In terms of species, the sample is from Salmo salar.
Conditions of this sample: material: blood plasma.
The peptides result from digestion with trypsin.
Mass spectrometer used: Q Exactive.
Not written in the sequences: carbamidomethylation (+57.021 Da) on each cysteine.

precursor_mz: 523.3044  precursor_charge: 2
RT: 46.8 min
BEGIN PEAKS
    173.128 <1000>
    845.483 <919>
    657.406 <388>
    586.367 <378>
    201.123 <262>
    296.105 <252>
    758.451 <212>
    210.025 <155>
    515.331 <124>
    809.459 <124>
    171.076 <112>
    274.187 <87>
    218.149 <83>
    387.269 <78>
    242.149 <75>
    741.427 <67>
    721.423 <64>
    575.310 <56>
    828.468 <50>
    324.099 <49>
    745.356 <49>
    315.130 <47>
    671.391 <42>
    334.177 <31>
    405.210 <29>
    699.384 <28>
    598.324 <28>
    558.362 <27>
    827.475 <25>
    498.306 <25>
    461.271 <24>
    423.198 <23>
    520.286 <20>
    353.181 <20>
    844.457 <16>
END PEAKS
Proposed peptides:
  SLSTAAQIVR - firm, 99%
Modified residues: none | Formula: C44H80N14O15 | Theoretical neutral mass: 1044.5928 Da | Precursor mass error: +1.4 ppm | Intensity explained: 73% | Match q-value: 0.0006 | Protein match: Leucine-rich repeat-containing protein DDB_G0290503 isoform X1 (LOC106569441, A0ABM3CUI0) | Protein's organism: Salmo salar | Neutral mass: 1044.594 Da | Specificity: one end was not made by the enzyme
Ion assignments: 173.128: a2, 845.483: y8, 657.406: y6, 586.367: y5, 201.123: b2, 758.451: y7, 515.331: y4, 274.187: y2, 387.269: y3, 242.149: QI internal, 741.427: y7-17, 827.475: y8-18, 498.306: y4-17